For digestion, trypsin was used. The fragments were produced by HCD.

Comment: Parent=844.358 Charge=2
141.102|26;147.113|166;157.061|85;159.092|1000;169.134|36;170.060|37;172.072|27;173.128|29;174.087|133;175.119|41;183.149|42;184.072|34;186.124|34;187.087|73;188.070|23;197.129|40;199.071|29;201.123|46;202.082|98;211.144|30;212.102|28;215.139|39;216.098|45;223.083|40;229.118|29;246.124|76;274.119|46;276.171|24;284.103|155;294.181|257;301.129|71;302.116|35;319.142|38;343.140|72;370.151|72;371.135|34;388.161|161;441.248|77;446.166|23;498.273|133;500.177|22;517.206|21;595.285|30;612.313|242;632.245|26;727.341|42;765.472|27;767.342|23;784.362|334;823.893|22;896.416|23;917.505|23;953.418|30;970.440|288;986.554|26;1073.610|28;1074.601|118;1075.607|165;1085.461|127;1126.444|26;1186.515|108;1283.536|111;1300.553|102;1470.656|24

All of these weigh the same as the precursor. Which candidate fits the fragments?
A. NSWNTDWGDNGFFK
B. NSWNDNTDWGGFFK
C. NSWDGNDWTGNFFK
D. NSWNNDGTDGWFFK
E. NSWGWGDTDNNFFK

Answer: A (NSWNTDWGDNGFFK). For the b and y ions, the match counts are 13 for A, 8 for B, 7 for C, 7 for D and 7 for E.

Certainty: high, 99%
Fragment annotation: y1 (147.113) | y2 (294.181) | y3 (441.248) | y4 (498.273) | y5 (612.313) | y6 (727.341) | y7 (784.362) | y8 (970.440) | y9 (1085.461) | y10 (1186.515) | y11 (1300.553) | b2 (202.082) | b3 (388.161) | y2-H2O (276.171) | y5-NH3 (595.285) | y7-NH3 (767.342) | y8-NH3 (953.418) | y11-NH3 (1283.536) | b2-H2O (184.072) | b3-H2O (370.151) | b3-NH3 (371.135) | a2 (174.087) | NG internal (172.072) | NT internal (216.098) | SW-CO internal (246.124) | SW internal (274.119) | WN internal (301.129) | DW internal (302.116) | NGF internal (319.142) | WNTD internal (517.206) | imm W (159.092)